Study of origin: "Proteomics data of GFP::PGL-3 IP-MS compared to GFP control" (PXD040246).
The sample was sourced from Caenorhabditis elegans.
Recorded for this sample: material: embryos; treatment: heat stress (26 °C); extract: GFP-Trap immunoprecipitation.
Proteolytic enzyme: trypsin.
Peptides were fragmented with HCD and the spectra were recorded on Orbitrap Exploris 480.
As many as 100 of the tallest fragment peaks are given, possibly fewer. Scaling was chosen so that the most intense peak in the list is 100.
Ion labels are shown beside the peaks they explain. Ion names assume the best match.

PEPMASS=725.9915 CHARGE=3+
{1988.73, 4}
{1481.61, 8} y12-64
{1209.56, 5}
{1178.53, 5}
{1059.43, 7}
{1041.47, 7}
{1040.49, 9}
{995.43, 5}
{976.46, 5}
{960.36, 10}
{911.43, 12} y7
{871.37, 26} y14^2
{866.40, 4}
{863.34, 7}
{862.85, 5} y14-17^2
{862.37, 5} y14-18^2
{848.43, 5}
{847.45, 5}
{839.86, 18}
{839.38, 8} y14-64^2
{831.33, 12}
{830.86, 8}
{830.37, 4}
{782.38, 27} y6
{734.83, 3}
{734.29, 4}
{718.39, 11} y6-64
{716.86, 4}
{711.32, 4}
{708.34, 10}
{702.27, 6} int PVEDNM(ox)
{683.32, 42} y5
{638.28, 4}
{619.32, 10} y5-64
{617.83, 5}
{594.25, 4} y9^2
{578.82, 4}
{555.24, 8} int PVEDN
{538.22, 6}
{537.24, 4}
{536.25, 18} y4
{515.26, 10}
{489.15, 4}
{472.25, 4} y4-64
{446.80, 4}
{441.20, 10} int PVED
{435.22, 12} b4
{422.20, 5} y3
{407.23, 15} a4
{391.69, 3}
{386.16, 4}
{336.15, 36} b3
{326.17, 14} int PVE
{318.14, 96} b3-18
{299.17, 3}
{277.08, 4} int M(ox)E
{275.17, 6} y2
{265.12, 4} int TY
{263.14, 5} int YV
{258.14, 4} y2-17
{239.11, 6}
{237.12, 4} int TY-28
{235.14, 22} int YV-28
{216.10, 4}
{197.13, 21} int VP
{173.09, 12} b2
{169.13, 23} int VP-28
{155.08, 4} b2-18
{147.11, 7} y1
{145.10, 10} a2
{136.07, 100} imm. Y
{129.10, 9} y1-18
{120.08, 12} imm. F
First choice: ATYVPVEDNM(ox)EEVFNM(ox)QK (prob. 0.99)
Mods: oxidation on M10 and oxidation on M16
Chemical formula: C93H142N22O34S2
Calculated monoisotopic mass: 2174.9500 Da
Precursor error: +1.2 ppm
Intensity explained: 75%
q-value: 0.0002
Protein's organism: Caenorhabditis elegans
Measured neutral mass: 2174.953 Da